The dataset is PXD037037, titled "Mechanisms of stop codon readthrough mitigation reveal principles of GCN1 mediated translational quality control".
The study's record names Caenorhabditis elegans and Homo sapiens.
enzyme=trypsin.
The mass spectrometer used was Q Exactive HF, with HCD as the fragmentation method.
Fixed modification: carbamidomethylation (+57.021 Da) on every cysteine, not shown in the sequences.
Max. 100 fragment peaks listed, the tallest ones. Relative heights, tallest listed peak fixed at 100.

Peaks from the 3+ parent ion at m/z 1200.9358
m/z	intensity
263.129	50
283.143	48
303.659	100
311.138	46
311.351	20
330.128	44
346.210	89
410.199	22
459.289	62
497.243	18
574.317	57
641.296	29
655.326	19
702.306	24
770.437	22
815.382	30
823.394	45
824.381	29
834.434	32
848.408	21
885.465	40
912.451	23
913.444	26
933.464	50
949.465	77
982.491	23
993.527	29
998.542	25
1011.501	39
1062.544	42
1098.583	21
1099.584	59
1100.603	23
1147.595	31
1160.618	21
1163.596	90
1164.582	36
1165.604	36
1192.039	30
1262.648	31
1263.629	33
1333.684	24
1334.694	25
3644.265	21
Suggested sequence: YFVSSGSIAVNADSSVQLLAEEAVTLDM[Oxidation]LDLGAAK
ID confidence: 90%
PTMs: oxidation on M28
Formula: C157H254N38O56S
Precursor error: -1.7 ppm
Intensity explained: 55%
From protein: ATP synthase F(1) complex subunit delta, mitochondrial (ATP5F1D, P30049)
Position in protein: 97-131
Order not fixed by the main ion series: Y1-F2, V3-S4, S5-G6, S7-A9, N11-E22, M28-L29, G32-K35
Fragment annotation:
346.210 y4
459.289 y5 +L
574.317 y6 +D
834.434 y8 +M[Oxidation]L
949.465 y9 +D
1062.544 y10 +L
1163.596 y11 +T
1262.648 y12 +V
1333.684 y13 +A
311.138 b2 +YF
497.243 b4 +VS
641.296 b6 +SG
912.451 b9 +SIA
1011.501 b10 +V
770.437 y8-CH4SO
885.465 y9-CH4SO
998.542 y10-CH4SO
823.394 b8-H2O
283.143 a2
330.128 int AEE
1334.694 y13 isotope